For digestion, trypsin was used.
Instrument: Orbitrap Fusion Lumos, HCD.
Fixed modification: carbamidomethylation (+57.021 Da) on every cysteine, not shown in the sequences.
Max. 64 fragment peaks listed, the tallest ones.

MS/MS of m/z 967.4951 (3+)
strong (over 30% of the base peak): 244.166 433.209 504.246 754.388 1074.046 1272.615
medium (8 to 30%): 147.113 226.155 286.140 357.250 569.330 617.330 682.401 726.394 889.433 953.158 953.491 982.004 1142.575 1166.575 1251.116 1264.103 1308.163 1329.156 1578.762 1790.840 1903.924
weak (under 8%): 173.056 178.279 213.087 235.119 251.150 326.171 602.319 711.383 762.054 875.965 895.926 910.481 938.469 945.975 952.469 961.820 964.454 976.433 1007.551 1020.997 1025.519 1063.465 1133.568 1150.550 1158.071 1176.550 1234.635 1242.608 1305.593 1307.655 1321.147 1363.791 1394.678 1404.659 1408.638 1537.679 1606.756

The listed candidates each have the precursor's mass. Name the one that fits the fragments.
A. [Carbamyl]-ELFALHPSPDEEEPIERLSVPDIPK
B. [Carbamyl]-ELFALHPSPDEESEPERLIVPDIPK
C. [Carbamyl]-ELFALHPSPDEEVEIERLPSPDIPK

Final answer: A, [Carbamyl]-ELFALHPSPDEEEPIERLSVPDIPK. Counting the matched b and y ions gives 26 for A, 23 for B and 23 for C.

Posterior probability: 90%
Fragment ions: y1 (147.113) | y2 (244.166) | y3 (357.250) | y5 (569.330) | y12 (1363.791) | y12++ (682.401) | y15++ (875.965) | y17++ (982.004) | y18++ (1025.519) | y19++ (1074.046) | y20++ (1142.575) | y22++ (1234.635) | y23++ (1308.163) | b1 (173.056) | b2 (286.140) | b3 (433.209) | b4 (504.246) | b5 (617.330) | b6 (754.388) | b8 (938.469) | b10 (1150.550) | b12 (1408.638) | b13 (1537.679) | b20++ (1166.575) | b22++ (1272.615) | b23++ (1329.156) | y2-H2O (226.155) | y20-H2O++ (1133.568) | b20-NH3++ (1158.071) | b22-NH3++ (1264.103) | a6 (726.394) | a8 (910.481) | prec-NH3+++ (961.820) | int PD (213.087) | int HP (235.119) | int LH (251.150) | int PDI (326.171)